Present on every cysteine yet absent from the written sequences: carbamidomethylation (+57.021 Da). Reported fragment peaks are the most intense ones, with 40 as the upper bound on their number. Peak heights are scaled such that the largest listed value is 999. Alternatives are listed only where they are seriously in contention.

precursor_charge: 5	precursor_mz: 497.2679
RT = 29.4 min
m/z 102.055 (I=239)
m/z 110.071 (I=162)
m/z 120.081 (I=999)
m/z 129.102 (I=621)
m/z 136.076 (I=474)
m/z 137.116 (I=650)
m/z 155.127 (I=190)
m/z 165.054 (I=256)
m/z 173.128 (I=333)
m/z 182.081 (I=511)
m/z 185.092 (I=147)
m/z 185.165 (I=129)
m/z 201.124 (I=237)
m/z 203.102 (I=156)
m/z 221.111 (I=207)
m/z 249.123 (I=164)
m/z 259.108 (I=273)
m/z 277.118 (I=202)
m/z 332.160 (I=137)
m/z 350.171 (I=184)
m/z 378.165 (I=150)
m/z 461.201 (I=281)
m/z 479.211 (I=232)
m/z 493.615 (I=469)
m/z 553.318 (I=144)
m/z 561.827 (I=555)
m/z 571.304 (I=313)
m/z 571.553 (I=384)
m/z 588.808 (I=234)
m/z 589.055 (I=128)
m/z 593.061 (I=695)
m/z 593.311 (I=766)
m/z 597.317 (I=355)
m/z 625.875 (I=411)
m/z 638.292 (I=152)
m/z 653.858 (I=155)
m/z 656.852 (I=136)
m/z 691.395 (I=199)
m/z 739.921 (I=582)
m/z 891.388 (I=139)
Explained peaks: 120.081: immonium F, 739.921: y13++, 561.827: y10++, 493.615: y13+++, 625.875: y11++, 173.128: a2+, 201.124: b2+, 691.395: y12++, 110.071: immonium H, 553.318: y10-NH3++
Leading candidate: ISGGNDKQGFPMKQGVLTHGRVR 0.60

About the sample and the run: Taxonomy: Homo sapiens. Sample conditions: material: cell lysate; method: SILAC, Q Exactive; silac pair: MCF-10A vs MCF-7. The digest was prepared with trypsin. The fragments were produced by HCD.